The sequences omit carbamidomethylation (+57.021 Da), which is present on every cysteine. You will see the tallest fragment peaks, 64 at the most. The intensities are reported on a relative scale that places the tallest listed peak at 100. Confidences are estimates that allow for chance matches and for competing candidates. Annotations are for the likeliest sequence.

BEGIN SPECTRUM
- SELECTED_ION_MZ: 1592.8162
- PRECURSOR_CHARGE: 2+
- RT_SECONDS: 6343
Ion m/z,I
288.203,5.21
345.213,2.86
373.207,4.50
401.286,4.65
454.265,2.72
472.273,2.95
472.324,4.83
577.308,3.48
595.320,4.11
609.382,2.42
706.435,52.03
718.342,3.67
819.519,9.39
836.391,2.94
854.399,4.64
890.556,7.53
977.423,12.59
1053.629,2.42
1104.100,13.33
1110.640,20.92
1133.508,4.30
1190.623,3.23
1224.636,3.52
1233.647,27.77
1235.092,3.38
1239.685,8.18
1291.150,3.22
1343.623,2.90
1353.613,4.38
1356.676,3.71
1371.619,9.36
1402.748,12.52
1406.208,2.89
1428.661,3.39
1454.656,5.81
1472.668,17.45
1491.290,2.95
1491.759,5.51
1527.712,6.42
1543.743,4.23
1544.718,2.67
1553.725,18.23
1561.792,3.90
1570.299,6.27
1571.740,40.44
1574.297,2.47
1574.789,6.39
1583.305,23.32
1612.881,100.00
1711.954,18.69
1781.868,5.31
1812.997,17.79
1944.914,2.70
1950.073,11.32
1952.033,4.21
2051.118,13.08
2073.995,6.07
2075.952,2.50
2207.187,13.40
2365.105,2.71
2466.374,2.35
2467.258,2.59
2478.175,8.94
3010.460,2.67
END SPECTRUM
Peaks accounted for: y2 +LR = 288.203 | y3 +I = 401.286 | y4 +A = 472.324 | y5 +H = 609.382 | y6 +P = 706.435 | y7 +L = 819.519 | y8 +A = 890.556 | y9 +Y = 1053.629 | y10 +G = 1110.640 | y11 +E = 1239.685 | y12 +Y = 1402.748 | y14 +PI = 1612.881 | y15 +V = 1711.954 | y16 +T = 1812.997 | y17 +H = 1950.073 | y18 +T = 2051.118 | y20 +GV = 2207.187 | y20++ = 1104.100 | y23++ +SGD = 1233.647 | y24++ +D = 1291.150 | y26++ +VM = 1406.208 | b4 = 373.207 | b5 +V = 472.273 | b7 +MD = 718.342 | b10 +SGD = 977.423 | b12 +GV = 1133.508 | b14 +TH = 1371.619 | b15 +T = 1472.668 | b16 +V = 1571.740 | b18 +PI = 1781.868 | b19 +Y = 1944.914 | b20 +E = 2073.995 | b23 +GYA = 2365.105 | b24 +L = 2478.175 | y23-H2O++ = 1224.636 | b5-H2O = 454.265 | b14-H2O = 1353.613 | b15-H2O = 1454.656 | b16-H2O = 1553.725 | a4 = 345.213 | a14 = 1343.623 | a16 = 1543.743 | prec-H2O++ = 1583.305
Possible sequences:
* TTGIVMDSGDGVTHTVPIYEGYALPHAILR via the M+1 peak: 0.90
Elemental formula: C142H223N37O44S
Theoretical neutral mass: 3182.6070 Da
Backbone bonds with an ion: 21 of 29
Order not shown by the fragments: T1-I4, S8-D10, G11-V12, P17-I18, L29-R30

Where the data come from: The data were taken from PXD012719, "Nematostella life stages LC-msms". The specimen is from Nematostella vectensis. The peptides come from proteins digested with trypsin. Mass spectrometer Q Exactive, fragmentation HCD.